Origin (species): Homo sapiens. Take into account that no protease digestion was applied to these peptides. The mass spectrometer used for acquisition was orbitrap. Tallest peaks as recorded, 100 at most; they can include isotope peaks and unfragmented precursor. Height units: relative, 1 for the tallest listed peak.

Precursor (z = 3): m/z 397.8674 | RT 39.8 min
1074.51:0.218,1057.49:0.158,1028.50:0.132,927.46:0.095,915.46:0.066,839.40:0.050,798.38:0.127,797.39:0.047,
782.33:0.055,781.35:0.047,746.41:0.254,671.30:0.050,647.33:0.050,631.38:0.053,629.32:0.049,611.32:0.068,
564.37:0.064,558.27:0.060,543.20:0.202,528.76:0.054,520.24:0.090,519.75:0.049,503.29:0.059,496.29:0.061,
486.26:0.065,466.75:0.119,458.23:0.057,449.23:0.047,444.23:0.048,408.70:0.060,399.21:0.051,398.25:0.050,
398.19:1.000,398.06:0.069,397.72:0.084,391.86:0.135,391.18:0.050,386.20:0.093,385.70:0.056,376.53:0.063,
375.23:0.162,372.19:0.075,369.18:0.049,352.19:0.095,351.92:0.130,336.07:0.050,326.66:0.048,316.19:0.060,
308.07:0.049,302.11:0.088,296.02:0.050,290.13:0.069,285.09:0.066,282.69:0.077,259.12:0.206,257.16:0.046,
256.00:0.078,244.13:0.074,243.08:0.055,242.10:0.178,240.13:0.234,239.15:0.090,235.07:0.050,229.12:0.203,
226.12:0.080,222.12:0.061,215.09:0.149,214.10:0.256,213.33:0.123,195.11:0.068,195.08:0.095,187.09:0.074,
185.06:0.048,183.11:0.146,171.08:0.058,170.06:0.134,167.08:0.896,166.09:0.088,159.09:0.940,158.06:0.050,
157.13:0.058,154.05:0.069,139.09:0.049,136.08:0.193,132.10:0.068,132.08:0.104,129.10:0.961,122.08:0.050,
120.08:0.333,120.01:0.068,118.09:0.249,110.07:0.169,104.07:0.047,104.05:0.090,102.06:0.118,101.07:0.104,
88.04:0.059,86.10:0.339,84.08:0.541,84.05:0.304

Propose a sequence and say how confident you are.
QMWDKQKEV
Confidence in the match: 0.99
Also possible: none in contention

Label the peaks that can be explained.
84.05 -> imm E-H2O; 84.08 -> imm K-NH3; 88.04 -> imm D; 101.07 -> a1; 102.06 -> imm E; 104.05 -> imm M; 118.09 -> y1; 159.09 -> imm W; 229.12 -> y2-H2O; 242.10 -> b2-H2O; 243.08 -> b2-NH3; 316.19 -> y5^2+; 372.19 -> internal-DKQ; 375.23 -> y3; 391.86 -> precursor-H2O^3+; 458.23 -> y7-NH3^2+; 466.75 -> y7^2+; 486.26 -> y4-NH3; 503.29 -> y4; 528.76 -> b8-H2O^2+; 543.20 -> b4-H2O; 558.27 -> internal-WDKQ; 631.38 -> y5; 671.30 -> b5-H2O; 746.41 -> y6; 915.46 -> y7-NH3; 927.46 -> b7-H2O; 1057.49 -> b8-NH3; 1074.51 -> b8